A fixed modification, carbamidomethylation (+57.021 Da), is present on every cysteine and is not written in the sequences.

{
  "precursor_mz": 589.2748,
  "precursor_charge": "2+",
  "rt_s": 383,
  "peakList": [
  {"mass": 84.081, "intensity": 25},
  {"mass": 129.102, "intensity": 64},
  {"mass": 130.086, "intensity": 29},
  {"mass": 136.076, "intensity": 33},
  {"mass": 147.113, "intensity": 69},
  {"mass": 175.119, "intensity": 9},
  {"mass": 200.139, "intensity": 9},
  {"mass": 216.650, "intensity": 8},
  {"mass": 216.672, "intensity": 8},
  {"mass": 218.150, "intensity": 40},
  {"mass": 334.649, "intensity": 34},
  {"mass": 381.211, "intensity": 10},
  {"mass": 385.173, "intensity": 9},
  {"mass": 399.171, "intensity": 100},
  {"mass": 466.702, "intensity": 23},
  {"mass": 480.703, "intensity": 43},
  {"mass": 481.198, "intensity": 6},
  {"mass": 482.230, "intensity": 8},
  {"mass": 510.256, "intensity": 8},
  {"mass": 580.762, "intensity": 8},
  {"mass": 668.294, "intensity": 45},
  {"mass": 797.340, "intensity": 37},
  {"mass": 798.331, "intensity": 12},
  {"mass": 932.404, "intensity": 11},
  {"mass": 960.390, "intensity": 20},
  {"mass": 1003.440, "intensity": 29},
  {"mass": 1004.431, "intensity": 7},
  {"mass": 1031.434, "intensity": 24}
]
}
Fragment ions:
147.113 y1
218.150 y2
381.211 y3
510.256 y4
482.230 b4
668.294 b6
334.649 b6++
797.340 b7
399.171 b7++
960.390 b8
480.703 b8++
1031.434 b9
129.102 y1-H2O
130.086 y1-NH3
200.139 y2-H2O
1003.440 y9-H2O
932.404 a8
580.762 p-NH3++
84.081 imm. K-NH3
136.076 imm. Y
Interpretation: RMGHADEYAK
Probability: 99%
Other candidates: -
Chemical formula: C49H76N16O16S
Share of listed intensity explained: 89%
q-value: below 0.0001
From protein: 3-hydroxyacyl-CoA dehydrogenase (FRAAL3974, Q0RIQ1)
Residues: 199-208
Taxon: Frankia alni
Measured neutral mass: 1176.535 Da
Order taken from the database: R1-H4, A5-D6

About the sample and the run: The origin of the sample is Frankia alni ACN14a. The digesting enzyme was trypsin. Spectra were acquired on Q Exactive.